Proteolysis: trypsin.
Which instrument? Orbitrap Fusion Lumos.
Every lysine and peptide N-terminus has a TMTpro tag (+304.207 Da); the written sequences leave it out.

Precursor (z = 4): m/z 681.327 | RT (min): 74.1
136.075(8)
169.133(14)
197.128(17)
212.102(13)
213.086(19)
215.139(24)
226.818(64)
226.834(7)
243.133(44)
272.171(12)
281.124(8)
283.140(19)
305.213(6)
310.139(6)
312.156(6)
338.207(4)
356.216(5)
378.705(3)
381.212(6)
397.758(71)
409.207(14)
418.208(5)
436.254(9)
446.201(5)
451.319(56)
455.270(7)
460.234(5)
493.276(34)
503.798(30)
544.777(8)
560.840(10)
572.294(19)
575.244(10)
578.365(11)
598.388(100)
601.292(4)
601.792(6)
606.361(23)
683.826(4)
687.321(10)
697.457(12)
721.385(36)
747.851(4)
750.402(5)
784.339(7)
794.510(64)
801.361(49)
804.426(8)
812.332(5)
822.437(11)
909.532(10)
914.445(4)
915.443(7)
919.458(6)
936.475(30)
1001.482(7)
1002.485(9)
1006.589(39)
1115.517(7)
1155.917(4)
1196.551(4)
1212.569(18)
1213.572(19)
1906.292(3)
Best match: MGIDTNPANYEPNSINDNWPR [very high, 99%]
PTMs: only the fixed ones; Theoretical neutral mass: 2721.2778 Da; Share of listed intensity explained: 34%; Stretches of unproven order: P7-E11, N18-W19, P20-R21
Peak assignments:
136.075(8) = imm Y
169.133(14) = unknown
197.128(17) = unknown
212.102(13) = unknown
213.086(19) = unknown
215.139(24) = unknown
226.818(64) = unknown
226.834(7) = unknown
243.133(44) = unknown
272.171(12) = y2
281.124(8) = unknown
283.140(19) = int NPA
305.213(6) = whole tag
310.139(6) = unknown
312.156(6) = unknown
338.207(4) = unknown
356.216(5) = unknown
378.705(3) = unknown
381.212(6) = unknown
397.758(71) = unknown
409.207(14) = unknown
418.208(5) = unknown
436.254(9) = b1
446.201(5) = int PANY
451.319(56) = unknown
455.270(7) = unknown
460.234(5) = unknown
493.276(34) = b2
503.798(30) = unknown
544.777(8) = unknown
560.840(10) = unknown
572.294(19) = y4
575.244(10) = int PANYE
578.365(11) = a3
598.388(100) = unknown
601.292(4) = unknown
601.792(6) = unknown
606.361(23) = b3
683.826(4) = unknown
687.321(10) = y5
697.457(12) = unknown
721.385(36) = b4
747.851(4) = unknown
750.402(5) = unknown
784.339(7) = y6-NH3
794.510(64) = unknown
801.361(49) = y6
804.426(8) = b5-H2O
812.332(5) = unknown
822.437(11) = b5
909.532(10) = unknown
914.445(4) = y7
915.443(7) = unknown
919.458(6) = b6-NH3
936.475(30) = b6
1001.482(7) = y8
1002.485(9) = y8 isotope
1006.589(39) = unknown
1115.517(7) = y9
1155.917(4) = unknown
1196.551(4) = unknown
1212.569(18) = y10
1213.572(19) = y10 isotope
1906.292(3) = unknown